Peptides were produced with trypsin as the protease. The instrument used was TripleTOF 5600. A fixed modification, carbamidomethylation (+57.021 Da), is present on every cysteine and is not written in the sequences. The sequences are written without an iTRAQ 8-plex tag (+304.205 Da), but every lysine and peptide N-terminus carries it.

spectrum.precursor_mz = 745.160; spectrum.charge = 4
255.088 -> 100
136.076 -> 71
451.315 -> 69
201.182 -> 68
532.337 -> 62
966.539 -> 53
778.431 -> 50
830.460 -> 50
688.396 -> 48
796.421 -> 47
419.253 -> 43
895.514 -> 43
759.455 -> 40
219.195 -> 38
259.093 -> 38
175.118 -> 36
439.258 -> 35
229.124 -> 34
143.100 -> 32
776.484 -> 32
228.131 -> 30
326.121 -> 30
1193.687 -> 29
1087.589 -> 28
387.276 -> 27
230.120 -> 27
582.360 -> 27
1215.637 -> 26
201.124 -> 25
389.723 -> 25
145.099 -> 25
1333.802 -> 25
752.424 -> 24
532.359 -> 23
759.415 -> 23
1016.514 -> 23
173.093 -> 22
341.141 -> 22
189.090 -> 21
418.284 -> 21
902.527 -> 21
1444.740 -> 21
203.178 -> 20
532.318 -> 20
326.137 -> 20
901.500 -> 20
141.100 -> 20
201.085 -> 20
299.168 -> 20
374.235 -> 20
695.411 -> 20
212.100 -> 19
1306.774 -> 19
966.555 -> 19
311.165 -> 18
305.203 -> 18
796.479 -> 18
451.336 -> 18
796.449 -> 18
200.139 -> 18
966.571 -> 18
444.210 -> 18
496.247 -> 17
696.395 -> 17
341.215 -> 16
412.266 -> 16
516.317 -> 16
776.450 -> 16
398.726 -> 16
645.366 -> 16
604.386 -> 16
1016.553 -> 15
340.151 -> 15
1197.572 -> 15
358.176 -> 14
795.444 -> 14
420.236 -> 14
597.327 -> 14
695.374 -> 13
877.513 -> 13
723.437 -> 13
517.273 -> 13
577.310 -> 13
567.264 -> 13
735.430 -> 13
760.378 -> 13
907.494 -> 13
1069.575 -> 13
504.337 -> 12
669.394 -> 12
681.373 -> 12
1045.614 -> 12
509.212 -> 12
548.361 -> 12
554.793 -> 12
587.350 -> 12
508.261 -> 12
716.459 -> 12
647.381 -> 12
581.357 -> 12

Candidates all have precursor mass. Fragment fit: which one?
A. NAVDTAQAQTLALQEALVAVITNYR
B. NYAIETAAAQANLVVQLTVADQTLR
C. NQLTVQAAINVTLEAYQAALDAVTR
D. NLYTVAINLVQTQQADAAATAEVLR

Candidate D. Matches among the b and y ions: 2 for A, 2 for B, 2 for C and 19 for D.

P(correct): 0.99
Annotated peaks: 136.076 [imm Y], 532.337 [b2], 778.431 [b4-H2O], 830.460 [y8], 688.396 [y6], 419.253 [b1], 895.514 [b5], 175.118 [y1], 1193.687 [b8], 1087.589 [y11], 387.276 [y3], 1215.637 [y12], 1444.740 [y14], 901.500 [y9], 299.168 [internal-AIN], 695.411 [b3], 1306.774 [b9], 966.555 [b6], 796.449 [b4], 341.215 [internal-INL], 516.317 [y4], 1016.553 [y10], 877.513 [b5-H2O], 1069.575 [y11-H2O], 504.337 [a2], 587.350 [y5]